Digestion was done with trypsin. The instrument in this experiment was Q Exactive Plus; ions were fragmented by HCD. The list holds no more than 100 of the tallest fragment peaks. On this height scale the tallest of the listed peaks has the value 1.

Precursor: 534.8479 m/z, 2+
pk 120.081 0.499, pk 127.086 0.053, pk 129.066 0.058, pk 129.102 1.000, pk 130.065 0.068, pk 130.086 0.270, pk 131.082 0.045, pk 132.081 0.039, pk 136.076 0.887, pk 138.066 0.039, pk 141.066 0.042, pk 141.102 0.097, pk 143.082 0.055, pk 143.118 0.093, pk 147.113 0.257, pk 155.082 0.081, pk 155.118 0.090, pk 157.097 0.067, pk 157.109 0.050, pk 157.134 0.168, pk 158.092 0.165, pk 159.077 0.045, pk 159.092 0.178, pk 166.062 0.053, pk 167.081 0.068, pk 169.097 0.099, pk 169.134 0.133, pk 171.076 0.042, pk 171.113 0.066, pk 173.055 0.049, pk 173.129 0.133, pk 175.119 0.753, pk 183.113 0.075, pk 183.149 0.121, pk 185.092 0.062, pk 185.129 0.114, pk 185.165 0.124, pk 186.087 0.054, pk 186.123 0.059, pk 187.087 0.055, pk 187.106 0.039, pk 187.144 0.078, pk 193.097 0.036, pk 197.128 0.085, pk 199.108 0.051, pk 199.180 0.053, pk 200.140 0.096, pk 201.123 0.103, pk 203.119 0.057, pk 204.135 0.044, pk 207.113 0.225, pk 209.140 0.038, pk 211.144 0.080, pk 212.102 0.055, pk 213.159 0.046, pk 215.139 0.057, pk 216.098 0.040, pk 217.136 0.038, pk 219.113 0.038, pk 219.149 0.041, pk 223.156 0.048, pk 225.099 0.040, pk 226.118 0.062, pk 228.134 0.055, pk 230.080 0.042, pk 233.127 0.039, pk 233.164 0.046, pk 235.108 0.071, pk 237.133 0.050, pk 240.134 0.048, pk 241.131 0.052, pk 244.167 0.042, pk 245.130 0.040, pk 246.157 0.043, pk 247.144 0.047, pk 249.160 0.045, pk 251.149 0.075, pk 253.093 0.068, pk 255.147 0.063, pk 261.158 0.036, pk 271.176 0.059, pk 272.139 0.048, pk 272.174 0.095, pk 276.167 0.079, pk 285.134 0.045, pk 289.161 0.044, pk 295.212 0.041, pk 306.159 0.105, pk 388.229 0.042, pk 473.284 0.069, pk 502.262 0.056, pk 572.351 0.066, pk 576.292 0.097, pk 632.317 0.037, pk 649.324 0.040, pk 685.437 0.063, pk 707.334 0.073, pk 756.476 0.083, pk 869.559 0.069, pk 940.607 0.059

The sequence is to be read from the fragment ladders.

Precursor m/z 534.8479, charge 2+, neutral mass 1067.681 Da.

With water plus a proton (19.018) as the starting point, the y ladder from the C-terminus reads:
y1 175.119: +156.101 = R
y(n) 289.161: +114.042 = a mass that would fit N, or G + G
y(n) 473.284: +184.123 = possibly A + L/I
y(n) 572.351: +99.067 = V
y(n) 685.437: +113.086 = L/I
y(n) 756.476: +71.039 = A
y(n) 869.559: +113.083 = L/I
y(n) 940.607: +71.048 = A
Subtracting the last y ion from MH+: 128.08 = K

From these steps alone: KALALV<184.123><114.042>R. L is written for L/I.

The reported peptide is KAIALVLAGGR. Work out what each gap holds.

Gap 184.123 -> LA (184.121)
Gap 114.042 -> GG (114.043)
Total: 1067.682 Da calculated, 1067.681 Da from the precursor.

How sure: 0.99
Fragment annotation: {"157.11": "y1-H2O", "158.09": "y1-NH3", "175.12": "y1", "183.11": "b2-NH3", "200.14": "b2", "272.14": "y3-NH3", "289.16": "y3", "295.21": "b3-H2O", "473.28": "y5", "572.35": "y6", "685.44": "y7", "756.48": "y8", "869.56": "y9", "940.61": "y10"}